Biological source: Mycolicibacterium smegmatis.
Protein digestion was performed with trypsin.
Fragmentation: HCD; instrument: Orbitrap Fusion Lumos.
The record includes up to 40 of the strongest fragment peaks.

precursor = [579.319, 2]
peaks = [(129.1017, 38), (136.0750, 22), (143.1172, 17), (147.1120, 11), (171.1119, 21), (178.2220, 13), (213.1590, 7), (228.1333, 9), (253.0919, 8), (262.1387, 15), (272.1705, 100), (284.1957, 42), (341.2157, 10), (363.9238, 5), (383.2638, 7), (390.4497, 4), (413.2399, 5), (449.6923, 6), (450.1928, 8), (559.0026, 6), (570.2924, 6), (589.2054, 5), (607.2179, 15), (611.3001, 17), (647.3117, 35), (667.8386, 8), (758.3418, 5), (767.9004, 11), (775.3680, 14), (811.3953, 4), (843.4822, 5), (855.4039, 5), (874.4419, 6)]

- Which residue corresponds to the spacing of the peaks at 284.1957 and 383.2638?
  The two peaks differ by 99.0681; this matches valine (V), residue mass 99.0684.

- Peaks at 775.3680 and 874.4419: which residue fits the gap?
  Taking the difference yields 99.0739, in agreement with valine (V), residue mass 99.0684.

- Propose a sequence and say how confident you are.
  AVLVQPYDPR (0.99)

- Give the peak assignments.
  136.0750 Imm-Y, 143.1172 a2, 171.1119 b2, 213.1590 int. VL, 228.1333 int. VQ, 272.1705 y2, 284.1957 b3, 341.2157 int. LVQ, 383.2638 b4, 647.3117 y5, 758.3418 y6-NH3, 775.3680 y6, 874.4419 y7

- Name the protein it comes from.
  O-ureido-D-serine cyclo-ligase (MSMEI_3028, I7G1A1), residues 170 to 179; it is shared, with other genes numbering 1.

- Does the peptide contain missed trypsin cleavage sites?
  The peptide contains none.

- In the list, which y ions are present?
  y2, y5, y6 and y7.

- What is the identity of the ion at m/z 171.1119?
  m/z 171.1119 is b2: the first 2 residues (AV), charge 1+.